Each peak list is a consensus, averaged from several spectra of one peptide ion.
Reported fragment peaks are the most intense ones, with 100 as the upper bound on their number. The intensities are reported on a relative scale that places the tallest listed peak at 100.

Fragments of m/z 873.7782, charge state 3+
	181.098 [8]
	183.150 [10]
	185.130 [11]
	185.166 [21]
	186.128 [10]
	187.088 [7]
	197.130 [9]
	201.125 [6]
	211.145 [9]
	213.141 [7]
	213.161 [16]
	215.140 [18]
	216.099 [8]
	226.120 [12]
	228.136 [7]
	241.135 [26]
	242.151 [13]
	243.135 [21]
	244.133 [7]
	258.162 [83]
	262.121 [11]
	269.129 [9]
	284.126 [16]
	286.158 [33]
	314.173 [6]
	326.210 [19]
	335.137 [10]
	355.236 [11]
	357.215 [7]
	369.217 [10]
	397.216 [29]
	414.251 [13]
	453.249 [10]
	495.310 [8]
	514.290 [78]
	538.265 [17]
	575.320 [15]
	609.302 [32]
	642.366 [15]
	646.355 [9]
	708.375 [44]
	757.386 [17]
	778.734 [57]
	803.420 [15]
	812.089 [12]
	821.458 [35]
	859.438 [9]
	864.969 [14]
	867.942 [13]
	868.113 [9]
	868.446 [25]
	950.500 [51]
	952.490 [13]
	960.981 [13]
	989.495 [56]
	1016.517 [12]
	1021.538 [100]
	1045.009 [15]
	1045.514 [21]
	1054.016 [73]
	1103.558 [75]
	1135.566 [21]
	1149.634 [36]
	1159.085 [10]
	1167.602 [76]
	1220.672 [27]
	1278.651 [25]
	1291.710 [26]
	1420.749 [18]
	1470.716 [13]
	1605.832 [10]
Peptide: WVKVEGWENAEAAKAEIVASFER (99%)
Chemical formula: C119H179N31O36; Source protein: Inorganic pyrophosphatase (ppa, P0A7A9); Organism: Escherichia coli; Order not fixed by the main ion series: W1-V2, N9-A10, F21-R23
Peaks accounted for: 226.120 is y3++ | 538.265 is y4 | 609.302 is y5 | 708.375 is y6 | 821.458 is y7 | 950.500 is y8 | 1021.538 is y9 | 1149.634 is y10 | 575.320 is y10++ | 1220.672 is y11 | 1291.710 is y12 | 646.355 is y12++ | 1420.749 is y13 | 1605.832 is y15 | 803.420 is y15++ | 867.942 is y16++ | 960.981 is y17++ | 989.495 is y18++ | 1054.016 is y19++ | 1103.558 is y20++ | 1167.602 is y21++ | 778.734 is y21+++ | 286.158 is b2 | 414.251 is b3 | 642.366 is b5 | 1470.716 is b13 | 1045.009 is y19-H2O++ | 1159.085 is y21-NH3++ | 495.310 is b4-H2O | 868.446 is b7-NH3 | 258.162 is a2 | 868.113 is p-NH3+++ | 185.166 is int. IV-CO | 213.161 is int. IV | 215.140 is int. EI-CO | 243.135 is int. EI | 314.173 is int. AEI | 357.215 is int. KVE | 1045.514 is y19-H2O++ isotope

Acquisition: Taxonomy: Escherichia coli. The experiment used HCD for fragmentation.